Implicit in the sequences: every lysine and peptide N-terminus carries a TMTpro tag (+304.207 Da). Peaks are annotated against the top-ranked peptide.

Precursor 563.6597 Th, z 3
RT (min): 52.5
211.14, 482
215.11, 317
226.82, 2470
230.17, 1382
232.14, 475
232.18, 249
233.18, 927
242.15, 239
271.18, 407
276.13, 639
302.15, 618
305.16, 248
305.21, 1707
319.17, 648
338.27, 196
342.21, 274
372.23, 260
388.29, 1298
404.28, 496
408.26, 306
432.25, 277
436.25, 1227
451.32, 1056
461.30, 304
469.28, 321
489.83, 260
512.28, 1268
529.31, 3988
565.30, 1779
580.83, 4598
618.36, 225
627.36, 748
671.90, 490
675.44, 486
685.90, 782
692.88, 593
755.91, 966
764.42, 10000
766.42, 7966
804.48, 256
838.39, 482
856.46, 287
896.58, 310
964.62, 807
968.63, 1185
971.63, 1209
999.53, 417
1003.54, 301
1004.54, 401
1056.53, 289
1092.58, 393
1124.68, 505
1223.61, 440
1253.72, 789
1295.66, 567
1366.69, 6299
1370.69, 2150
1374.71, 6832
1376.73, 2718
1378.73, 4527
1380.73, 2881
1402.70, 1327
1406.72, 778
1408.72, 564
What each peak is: 232.14 = y2 +GR, 319.17 = y3 +S, 432.25 = y4 +L, 529.31 = y5 +P, 1124.68 = y7 +YK, 1253.72 = y8 +E, 627.36 = y8++, 436.25 = b1 +M, 565.30 = b2 +E, 580.83 = b4++ +YK, 685.90 = b6++ +PL, 215.11 = y2-NH3, 302.15 = y3-NH3, 512.28 = y5-NH3, 618.36 = y8-H2O++, 408.26 = a1, 305.21 = tag ion
Hits:
1. MEYKPLSGR 99%
Modified residues: only the fixed ones
Chemical formula: C63[13C]14H127N15[15N]4O20S
Precursor mass error: -0.2 ppm
Share of listed intensity explained: 23%
Bond coverage: 6 of 8
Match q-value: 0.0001
Source protein: Agmatinase (speB, Q6MHV0)
Taxon: Bdellovibrio bacteriovorus
Measured neutral mass: 1687.957 Da
Order taken from the database: Y3-K4, G8-R9

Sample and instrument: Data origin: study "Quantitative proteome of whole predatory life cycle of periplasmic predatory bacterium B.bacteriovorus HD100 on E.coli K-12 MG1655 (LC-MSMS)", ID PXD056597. Taxonomy: Bdellovibrio bacteriovorus HD100. Sample details: strain: HD100 and K-12 MG1655; material: cell pellet; genotype: wild type; medium: Ca/HEPES buffer. The enzyme used for digestion was trypsin. The experiment used Orbitrap Fusion Lumos as its mass spectrometer.